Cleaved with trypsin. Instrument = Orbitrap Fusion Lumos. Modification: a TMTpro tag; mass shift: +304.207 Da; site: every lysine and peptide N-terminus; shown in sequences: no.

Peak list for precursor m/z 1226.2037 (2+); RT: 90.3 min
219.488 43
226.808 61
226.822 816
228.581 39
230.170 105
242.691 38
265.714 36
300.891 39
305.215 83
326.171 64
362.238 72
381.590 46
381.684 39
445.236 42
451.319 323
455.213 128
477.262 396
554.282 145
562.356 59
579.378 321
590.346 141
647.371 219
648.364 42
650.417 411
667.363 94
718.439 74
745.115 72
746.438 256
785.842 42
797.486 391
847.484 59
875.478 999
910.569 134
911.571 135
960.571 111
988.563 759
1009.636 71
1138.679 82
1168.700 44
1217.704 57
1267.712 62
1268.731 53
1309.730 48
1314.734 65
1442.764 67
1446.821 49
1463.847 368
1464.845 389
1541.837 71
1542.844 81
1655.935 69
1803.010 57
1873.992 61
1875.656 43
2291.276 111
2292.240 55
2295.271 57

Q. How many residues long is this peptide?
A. Peptide length = 17 residues.

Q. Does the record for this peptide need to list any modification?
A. No modification to report.

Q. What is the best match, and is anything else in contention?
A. GDLGVEIPVEEVIFAQK
Assignment confidence: 99%

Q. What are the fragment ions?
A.
305.215 → cleaved tag
326.171 → int PVE
362.238 → b1
451.319 → y1
455.213 → int PVEE
477.262 → b2
554.282 → int PVEEV
562.356 → a3
579.378 → y2
590.346 → b3
647.371 → b4
650.417 → y3
667.363 → int PVEEVI
718.439 → a5
746.438 → b5
797.486 → y4
847.484 → a6
875.478 → b6
910.569 → y5
911.571 → y5 isotope
960.571 → a7
988.563 → b7
1009.636 → y6
1138.679 → y7
1267.712 → y8
1442.764 → b11
1446.821 → y10-NH3
1463.847 → y10
1464.845 → y10 isotope
1541.837 → b12
1542.844 → b12 isotope

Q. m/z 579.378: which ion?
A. m/z 579.378 corresponds to y2, i.e. the last 2 residues (QK), charge 1+.

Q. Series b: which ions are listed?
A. b1, b2, b3, b4, b5, b6, b7, b11 and b12.

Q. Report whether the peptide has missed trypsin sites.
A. No, none.